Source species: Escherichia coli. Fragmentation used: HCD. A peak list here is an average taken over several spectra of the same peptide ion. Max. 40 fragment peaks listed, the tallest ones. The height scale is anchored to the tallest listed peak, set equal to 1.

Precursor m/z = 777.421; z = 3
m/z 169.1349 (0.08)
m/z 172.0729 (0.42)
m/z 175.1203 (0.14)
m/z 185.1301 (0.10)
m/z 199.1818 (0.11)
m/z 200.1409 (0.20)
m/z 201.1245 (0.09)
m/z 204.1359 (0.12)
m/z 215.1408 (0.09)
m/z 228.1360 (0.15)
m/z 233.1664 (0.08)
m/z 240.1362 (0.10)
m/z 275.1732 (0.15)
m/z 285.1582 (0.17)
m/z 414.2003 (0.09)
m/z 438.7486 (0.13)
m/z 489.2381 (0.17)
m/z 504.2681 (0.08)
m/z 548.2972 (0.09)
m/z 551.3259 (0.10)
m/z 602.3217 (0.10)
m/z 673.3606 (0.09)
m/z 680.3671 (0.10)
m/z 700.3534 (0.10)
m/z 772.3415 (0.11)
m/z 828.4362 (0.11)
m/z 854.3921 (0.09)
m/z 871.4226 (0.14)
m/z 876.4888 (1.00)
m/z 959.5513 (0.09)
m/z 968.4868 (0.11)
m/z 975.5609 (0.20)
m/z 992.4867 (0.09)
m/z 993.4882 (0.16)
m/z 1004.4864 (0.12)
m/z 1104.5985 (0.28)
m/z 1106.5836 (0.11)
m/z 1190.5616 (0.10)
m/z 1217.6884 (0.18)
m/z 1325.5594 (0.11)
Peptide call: QLEKDDVK(+43.99)LIEVPVEYIAGK
Confidence: 90%
Elemental formula: C105H172N24O35
Monoisotopic mass: 2329.2417 Da
Share of listed intensity explained: 47%
Bonds covered: 8 of 19
Protein: DNA-directed RNA polymerase subunit beta (rpoB, P0A8V2)
Taxon: Escherichia coli
Annotated peaks: 185.1301 (int(IA)), 204.1359 (y2), 275.1732 (y3), 438.7486 (y8++), 489.2381 (int(PVEY)), 548.2972 (b9-H2O++), 551.3259 (y5), 602.3217 (int(PVEYI)), 673.3606 (int(PVEYIA)), 680.3671 (y6), 876.4888 (y8), 975.5609 (y9), 1104.5985 (y10), 1217.6884 (y11)